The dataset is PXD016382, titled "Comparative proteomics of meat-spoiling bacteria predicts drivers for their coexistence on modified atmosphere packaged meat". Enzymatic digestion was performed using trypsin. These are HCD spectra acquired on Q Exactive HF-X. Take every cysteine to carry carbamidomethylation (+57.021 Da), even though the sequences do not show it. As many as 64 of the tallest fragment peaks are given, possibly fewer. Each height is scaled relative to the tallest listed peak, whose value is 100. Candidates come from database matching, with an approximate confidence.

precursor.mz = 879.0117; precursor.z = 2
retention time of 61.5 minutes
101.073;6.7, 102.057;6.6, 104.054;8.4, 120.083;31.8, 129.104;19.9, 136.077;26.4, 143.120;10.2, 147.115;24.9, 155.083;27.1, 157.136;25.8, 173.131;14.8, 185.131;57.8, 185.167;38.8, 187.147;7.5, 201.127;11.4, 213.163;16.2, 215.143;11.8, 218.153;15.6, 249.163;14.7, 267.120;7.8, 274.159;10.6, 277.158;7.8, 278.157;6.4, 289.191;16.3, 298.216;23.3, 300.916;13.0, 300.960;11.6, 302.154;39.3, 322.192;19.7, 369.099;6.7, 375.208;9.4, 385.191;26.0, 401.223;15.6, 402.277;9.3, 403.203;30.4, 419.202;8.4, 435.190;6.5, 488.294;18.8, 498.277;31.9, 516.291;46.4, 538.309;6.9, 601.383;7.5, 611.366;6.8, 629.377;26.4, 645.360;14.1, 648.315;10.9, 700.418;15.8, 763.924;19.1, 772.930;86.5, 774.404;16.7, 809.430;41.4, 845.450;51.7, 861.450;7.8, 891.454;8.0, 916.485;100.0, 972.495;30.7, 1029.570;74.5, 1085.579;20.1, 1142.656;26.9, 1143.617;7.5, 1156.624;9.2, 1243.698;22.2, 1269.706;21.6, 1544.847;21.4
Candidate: VIPGFTLIAAENELAAK [0.99]
Protein: Glycerate kinase (RAK27_07830, A0AAW9JTH8) | Location: 257-273 | Species: Carnobacterium maltaromaticum
Ions assigned: y1 = 147.12; y2 = 218.15; y3 = 289.19; y4 = 402.28; y6 = 645.36; y7 = 774.40; y8 = 845.45; y9 = 916.49; y10 = 1029.57; y11 = 1142.66; y12 = 1243.70; y15 = 1544.85; y15 2+ = 772.93; b2 = 213.16; y1-H2O = 129.10; y2-NH3 = 201.13; y15-H2O 2+ = 763.92; a2 = 185.17; PG internal = 155.08; IA-CO internal = 157.14; IA internal = 185.13; TL-CO internal = 187.15; TL internal = 215.14; LIA internal = 298.22; PGF internal = 302.15; PGFT internal = 403.20; PGFTL internal = 516.29; PGFTLI internal = 629.38; imm. E = 102.06; imm. F = 120.08